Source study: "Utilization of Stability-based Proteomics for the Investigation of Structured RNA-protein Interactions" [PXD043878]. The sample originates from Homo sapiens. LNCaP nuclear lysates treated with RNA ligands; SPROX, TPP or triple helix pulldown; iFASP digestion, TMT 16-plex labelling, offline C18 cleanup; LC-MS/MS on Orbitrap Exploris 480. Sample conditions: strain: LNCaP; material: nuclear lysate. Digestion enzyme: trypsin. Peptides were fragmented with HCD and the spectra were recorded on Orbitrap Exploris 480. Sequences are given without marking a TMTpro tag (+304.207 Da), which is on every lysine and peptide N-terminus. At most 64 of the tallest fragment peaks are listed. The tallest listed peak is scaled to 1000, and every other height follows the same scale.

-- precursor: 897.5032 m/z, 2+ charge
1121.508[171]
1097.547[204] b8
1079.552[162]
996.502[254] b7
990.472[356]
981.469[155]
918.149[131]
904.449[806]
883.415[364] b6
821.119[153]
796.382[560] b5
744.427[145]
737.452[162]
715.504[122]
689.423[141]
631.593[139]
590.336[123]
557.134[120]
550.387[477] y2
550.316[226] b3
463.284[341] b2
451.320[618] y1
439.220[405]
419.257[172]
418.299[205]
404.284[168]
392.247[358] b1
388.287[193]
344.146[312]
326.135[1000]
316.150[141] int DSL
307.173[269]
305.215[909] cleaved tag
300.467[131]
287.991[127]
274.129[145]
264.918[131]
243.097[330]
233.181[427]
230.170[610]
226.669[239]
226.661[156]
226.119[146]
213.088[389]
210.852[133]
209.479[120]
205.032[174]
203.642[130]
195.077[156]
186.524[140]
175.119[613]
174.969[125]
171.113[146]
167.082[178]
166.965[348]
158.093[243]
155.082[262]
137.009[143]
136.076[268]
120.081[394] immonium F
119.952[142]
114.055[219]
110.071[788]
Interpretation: SASMDSLTFVK
Match confidence: 0.99
Mods: only the fixed ones
Elemental formula: C67[13C]14H134N14[15N]4O24S
Theoretical neutral mass: 1792.9890 Da
Mass error: +1.6 ppm
Explained intensity: 28%
Bonds covered: 9 of 10
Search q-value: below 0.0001